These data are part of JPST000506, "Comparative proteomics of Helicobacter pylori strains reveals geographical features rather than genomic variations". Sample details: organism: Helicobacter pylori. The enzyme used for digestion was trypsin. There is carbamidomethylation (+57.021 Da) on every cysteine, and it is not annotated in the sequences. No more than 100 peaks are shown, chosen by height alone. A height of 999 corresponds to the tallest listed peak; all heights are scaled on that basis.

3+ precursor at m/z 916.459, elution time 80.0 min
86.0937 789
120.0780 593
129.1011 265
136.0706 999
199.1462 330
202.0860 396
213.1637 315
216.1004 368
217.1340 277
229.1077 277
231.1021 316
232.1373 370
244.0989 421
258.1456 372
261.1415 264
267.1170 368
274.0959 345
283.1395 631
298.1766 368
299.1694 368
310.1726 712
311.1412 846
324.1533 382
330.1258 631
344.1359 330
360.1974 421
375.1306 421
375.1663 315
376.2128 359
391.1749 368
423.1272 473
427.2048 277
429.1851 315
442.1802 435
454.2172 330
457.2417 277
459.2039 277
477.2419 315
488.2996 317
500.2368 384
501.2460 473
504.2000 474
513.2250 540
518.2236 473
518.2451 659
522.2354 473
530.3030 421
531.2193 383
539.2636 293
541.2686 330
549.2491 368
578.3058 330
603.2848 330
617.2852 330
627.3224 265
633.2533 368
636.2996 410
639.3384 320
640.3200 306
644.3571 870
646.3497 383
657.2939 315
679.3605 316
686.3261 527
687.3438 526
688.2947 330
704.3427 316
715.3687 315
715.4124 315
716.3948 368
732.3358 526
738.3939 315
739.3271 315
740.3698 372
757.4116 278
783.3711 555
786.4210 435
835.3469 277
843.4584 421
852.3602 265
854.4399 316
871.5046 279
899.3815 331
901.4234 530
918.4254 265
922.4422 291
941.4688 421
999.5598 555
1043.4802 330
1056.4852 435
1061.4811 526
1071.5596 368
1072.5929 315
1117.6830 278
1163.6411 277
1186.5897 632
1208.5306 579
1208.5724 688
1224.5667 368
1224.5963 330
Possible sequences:
1. YFIDPFSADVSVVVFCDVYDVYK	high, 90%
PTMs: only the fixed ones | Theoretical neutral mass: 2746.2877 Da | Share of listed intensity explained: 20% | Backbone bonds with an ion: 9 of 22 | From protein: Glutamine synthetase (glnA, P94845) | Position in protein: 84-106 | Protein's organism: Helicobacter pylori | Order taken from the database: Y1-F2, I3-P5, S7-D9, V10-V14, D17-V18, Y19-V21, Y22-K23
Peak annotations: 86.09 [imm. L/I]; 120.08 [imm. F]; 129.10 [y(1)-H2O]; 283.14 [a(2)]; 310.17 [y(2)]; 311.14 [b(2)]; 522.24 [y(8)-H2O^2]; 636.30 [b(5)]; 687.34 [y(5)]; 783.37 [b(6)]; 901.42 [y(7)]; 1056.49 [b(9)]; 1061.48 [y(8)]; 1208.53 [y(9)]; 1224.57 [b(11)-H2O]